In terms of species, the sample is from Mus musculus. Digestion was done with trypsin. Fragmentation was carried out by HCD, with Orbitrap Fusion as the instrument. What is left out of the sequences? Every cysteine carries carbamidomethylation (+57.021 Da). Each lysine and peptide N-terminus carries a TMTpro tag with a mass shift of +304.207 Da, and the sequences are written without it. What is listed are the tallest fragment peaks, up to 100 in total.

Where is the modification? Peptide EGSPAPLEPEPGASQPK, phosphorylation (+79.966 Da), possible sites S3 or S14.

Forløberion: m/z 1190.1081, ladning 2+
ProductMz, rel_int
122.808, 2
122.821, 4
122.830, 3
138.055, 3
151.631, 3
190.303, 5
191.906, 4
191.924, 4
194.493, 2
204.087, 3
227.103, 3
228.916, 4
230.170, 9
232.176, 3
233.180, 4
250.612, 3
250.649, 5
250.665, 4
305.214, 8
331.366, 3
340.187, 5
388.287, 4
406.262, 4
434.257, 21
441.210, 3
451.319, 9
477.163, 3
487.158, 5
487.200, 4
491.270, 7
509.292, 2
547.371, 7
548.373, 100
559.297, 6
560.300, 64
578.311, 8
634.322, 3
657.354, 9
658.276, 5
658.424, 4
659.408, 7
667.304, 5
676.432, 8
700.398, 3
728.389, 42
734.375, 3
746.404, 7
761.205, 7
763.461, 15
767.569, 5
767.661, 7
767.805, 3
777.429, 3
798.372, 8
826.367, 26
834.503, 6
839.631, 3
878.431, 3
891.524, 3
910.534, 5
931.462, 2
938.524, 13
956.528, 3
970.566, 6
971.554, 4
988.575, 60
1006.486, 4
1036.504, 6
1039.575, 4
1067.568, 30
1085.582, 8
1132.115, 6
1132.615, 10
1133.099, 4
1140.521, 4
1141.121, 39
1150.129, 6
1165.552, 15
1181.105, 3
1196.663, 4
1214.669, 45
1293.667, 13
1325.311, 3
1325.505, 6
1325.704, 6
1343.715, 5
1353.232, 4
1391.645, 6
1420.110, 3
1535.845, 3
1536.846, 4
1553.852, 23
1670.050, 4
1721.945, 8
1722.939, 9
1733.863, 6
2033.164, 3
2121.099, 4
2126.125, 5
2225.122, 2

What is seen for b5 at 826.367, y7 at 988.575 and y9 at 1214.669 fits S3 and does not fit S14. site: S3 | peptide: EGS[Phospho]PAPLEPEPGASQPK.

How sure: high, 99%
Fragment assignments: y1 451.319, y2 548.373, y3 676.432, y4 763.461, y5 834.503, y6 891.524, y7 988.575, y9 1214.669, y10 1343.715, y12 1553.852, y12 2+ 777.429, y14 1721.945, b1 434.257, b3 658.276, b5 826.367, b7 1036.504, b8 1165.552, b10 1391.645, y3-H2O 658.424, y3-NH3 659.408, y7-H2O 970.566, y7-NH3 971.554, y9-H2O 1196.663, y10-H2O 1325.704, y12-H2O 1535.845, b3-H3PO4 560.300, b4-H3PO4 657.354, b5-H3PO4 728.389, b7-H3PO4 938.524, b8-H3PO4 1067.568, b10-H3PO4 1293.667, b15-H3PO4 1733.863, a1 406.262, a5 798.372, precursor-H3PO4 2+ 1141.121, precursor-H2O 2+ 1181.105, internal EP 227.103, internal PLE 340.187, internal PGASQ 441.210, cleaved tag 305.214, y12-H2O isotope 1536.846, y14 isotope 1722.939